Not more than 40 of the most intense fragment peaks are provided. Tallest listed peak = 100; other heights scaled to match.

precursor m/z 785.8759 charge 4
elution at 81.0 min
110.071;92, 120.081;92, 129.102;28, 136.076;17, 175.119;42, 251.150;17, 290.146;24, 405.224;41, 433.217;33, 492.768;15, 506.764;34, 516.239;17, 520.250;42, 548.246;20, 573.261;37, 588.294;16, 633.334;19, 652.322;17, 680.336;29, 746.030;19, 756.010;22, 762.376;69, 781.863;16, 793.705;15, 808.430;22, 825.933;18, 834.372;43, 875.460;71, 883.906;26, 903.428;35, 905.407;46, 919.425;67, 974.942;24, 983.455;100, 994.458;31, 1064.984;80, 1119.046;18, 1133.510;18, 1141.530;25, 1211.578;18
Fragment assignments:
y(1) 175.119
y(2) 290.146
y(4) 516.239
y(5) 573.261
y(8) 834.372
y(9) 905.407
y(16)^2 883.906
y(17)^2 919.425
y(18)^2 983.455
y(19)^2 1064.984
y(20)^2 1133.510
y(20)^3 756.010
y(21)^3 793.705
y(24)^3 903.428
b(4) 433.217
b(5) 520.250
b(6) 633.334
b(7) 762.376
b(8) 875.460
b(9)^2 506.764
b(10)^2 588.294
b(11)^2 652.322
b(19)^3 746.030
y(18)-NH3^2 974.942
a(4) 405.224
internal-LH 251.150
immonium H 110.071
immonium F 120.081
immonium Y 136.076
Top hit: [Gln->pyro-Glu]-QALHSLELHYQAFLRDSQDAGGFGPEDR
Posterior probability: 99%
Also possible: none close
Modifications: cyclisation to pyroglutamate on the N-terminus | Molecular formula: C138H202N40O45 | Calculated mass: 3139.4748 Da | Matched intensity: 83% | Bonds covered: 15 of 27 | Protein: Plectin (PLEC, Q15149) | Position in protein: 1061-1088 | Measured neutral mass: 3139.474 Da | Residues whose order the peaks leave open: Q1-H4, F13-D19, G21-F23, P25-E26

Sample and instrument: The specimen is from Homo sapiens. Conditions of this sample: clinical group: histologically normal; time: adult; material: frontal cortex; extract: basic reversed-phase peptide fractionation; method: basic reversed-phase fractionation, LTQ Orbitrap Elite; fraction: 03. Protease used: trypsin. Frag. method: HCD.